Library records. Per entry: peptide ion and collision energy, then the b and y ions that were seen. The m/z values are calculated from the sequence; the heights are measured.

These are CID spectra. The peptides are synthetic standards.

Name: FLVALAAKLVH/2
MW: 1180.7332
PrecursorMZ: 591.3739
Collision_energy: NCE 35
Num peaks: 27
255.145 57 y2
261.160 272 b2
284.184 68 y5^2
319.703 45 y6^2
360.228 148 b3
368.229 148 y3
376.245 68 y7^2
407.763 23 b8^2
411.763 159 y8^2
431.265 193 b4
461.298 681 y9^2
464.305 23 b9^2
496.324 261 y4
513.839 102 b10^2
517.840 250 y10^2
544.349 284 b5
567.361 511 y5
615.386 102 b6
638.398 624 y6
686.424 193 b7
751.482 409 y7
814.519 68 b8
822.520 556 y8
921.588 295 y9
927.603 182 b9
1026.671 999 b10
1034.672 23 y10

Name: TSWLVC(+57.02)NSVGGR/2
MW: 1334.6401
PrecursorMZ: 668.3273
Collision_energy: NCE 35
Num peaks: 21
232.140 79 y2
289.162 237 y3
375.166 210 b3
388.230 158 y4
424.706 158 y8^2
475.262 210 y5
481.248 53 y9^2
488.250 342 b4
574.287 894 y10^2
587.319 368 b5
589.305 289 y6
747.349 79 b6
749.336 999 y7
848.404 789 y8
861.392 79 b7
948.424 79 b8
961.488 289 y9
1047.493 131 b9
1104.514 105 b10
1147.568 53 y10
1161.536 105 b11

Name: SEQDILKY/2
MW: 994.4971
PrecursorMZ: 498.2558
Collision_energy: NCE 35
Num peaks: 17
182.081 789 y1
217.082 259 b2
268.676 12 y4^2
310.176 555 y2
326.189 49 y5^2
345.140 62 b3
390.219 185 y6^2
407.719 518 b7^2
423.260 296 y3
454.740 111 y7^2
460.167 99 b4
536.344 86 y4
573.251 345 b5
651.371 247 y5
686.336 999 b6
779.430 579 y6
814.430 789 b7

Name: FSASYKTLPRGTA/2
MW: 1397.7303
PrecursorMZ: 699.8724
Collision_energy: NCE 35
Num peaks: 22
235.108 30 b2
393.177 40 b4
404.225 10 y4
422.256 40 y8^2
501.278 629 y5
503.788 80 y9^2
547.304 150 y10^2
556.240 110 b5
576.314 130 b10^2
582.822 320 y11^2
604.825 20 b11^2
614.362 430 y6
626.338 260 y12^2
655.349 949 b12^2
684.335 150 b6
715.410 999 y7
785.383 170 b7
843.505 599 y8
898.467 190 b8
1006.568 220 y9
1093.600 130 y10
1164.637 30 y11

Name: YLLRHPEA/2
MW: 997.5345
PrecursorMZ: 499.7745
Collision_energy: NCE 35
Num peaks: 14
219.098 10 y2
227.108 230 y4^2
277.155 80 b2
316.150 519 y3
342.203 20 b5^2
361.701 90 y6^2
390.239 30 b3
418.243 70 y7^2
453.209 40 y4
455.251 999 b7^2
546.340 100 b4
609.310 80 y5
683.399 849 b5
722.394 280 y6

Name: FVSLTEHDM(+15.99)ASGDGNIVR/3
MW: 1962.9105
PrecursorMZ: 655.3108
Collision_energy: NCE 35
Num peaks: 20
247.144 60 b2
334.176 10 b3
538.740 10 b9^2
558.336 30 y5
574.258 40 b10^2
575.761 20 y11^2
617.774 50 b11^2
644.291 30 y12^2
646.285 90 b12^2
673.363 20 y6
703.798 20 b13^2
708.812 20 y13^2
730.384 70 y7
759.336 90 y14^2
815.878 70 y15^2
817.416 50 y8
845.872 10 b16^2
859.394 999 y16^2
888.453 20 y9
908.928 20 y17^2

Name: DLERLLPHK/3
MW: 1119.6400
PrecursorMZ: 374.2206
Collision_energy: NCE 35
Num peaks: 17
147.113 20 y1
191.116 50 y3^2
229.118 110 b2
247.658 10 y4^2
284.172 30 y2
304.200 10 y5^2
314.177 180 b5^2
358.161 50 b3
381.224 450 y3
382.250 130 y6^2
446.772 999 y7^2
487.775 50 b8^2
494.309 30 y4
503.314 40 y8^2
514.262 50 b4
627.346 280 b5
740.430 30 b6

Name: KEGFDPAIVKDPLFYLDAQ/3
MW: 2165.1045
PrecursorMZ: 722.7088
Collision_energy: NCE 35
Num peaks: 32
333.140 20 y3
429.721 20 b8^2
446.225 50 y4
479.256 40 b9^2
543.303 80 b10^2
577.262 50 b5
600.817 70 b11^2
605.311 10 y10^2
609.288 110 y5
649.343 60 b12^2
654.845 20 y11^2
674.314 789 b6
705.885 270 b13^2
711.387 40 y12^2
745.352 30 b7
756.356 60 y6
779.419 609 b14^2
795.432 20 y14^2
852.946 10 y15^2
858.436 60 b8
860.951 629 b15^2
869.440 10 y7
917.493 569 b16^2
926.480 20 y16^2
954.991 80 y17^2
957.504 70 b9
966.493 20 y8
975.006 490 b17^2
1010.525 999 b18^2
1019.512 90 y18^2
1081.520 40 y9
1297.679 30 b12

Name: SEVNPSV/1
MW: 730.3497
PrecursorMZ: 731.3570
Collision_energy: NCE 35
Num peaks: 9
217.082 50 b2
302.171 759 y3
316.150 70 b3
416.214 320 y4
430.193 529 b4
515.282 420 y5
527.246 120 b5
614.278 999 b6
644.325 10 y6